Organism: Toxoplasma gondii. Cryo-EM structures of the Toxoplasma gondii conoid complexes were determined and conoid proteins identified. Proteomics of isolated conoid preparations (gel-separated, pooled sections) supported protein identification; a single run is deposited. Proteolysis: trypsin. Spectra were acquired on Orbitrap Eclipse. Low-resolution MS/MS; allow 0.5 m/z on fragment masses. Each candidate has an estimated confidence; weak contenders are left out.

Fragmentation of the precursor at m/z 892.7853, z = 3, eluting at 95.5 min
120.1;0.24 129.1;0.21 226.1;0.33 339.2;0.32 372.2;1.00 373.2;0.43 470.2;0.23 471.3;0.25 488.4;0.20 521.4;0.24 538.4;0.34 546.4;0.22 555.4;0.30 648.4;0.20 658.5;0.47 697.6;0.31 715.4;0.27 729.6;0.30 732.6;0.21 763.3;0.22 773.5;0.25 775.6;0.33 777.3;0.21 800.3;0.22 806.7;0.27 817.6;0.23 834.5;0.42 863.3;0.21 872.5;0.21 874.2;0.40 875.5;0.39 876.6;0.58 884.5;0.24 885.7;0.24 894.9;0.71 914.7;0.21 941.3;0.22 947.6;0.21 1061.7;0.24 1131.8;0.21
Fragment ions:
372.2  y3
658.5  b7
834.5  y7
729.6  b8
773.5  b17++
471.3  y4
885.7  b10
817.6  y7-NH3
470.2  b5-H2O
800.3  b18-H2O++
1131.8  y10
947.6  y8
488.4  b5
Top hit: DAETAGLAGVESSGTAQALLEYAVPQK [fairly confident, 90%]
Elemental formula: C115H186N30O43 | Theoretical neutral mass: 2675.3290 Da | Explained intensity: 34% | Backbone bonds with an ion: 9 of 26 | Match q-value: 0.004 | Source protein: RING-type E3 ubiquitin transferase (TGME49_305940, A0A125YUW2) | Protein's organism: Toxoplasma gondii | Neutral mass: 2675.334 Da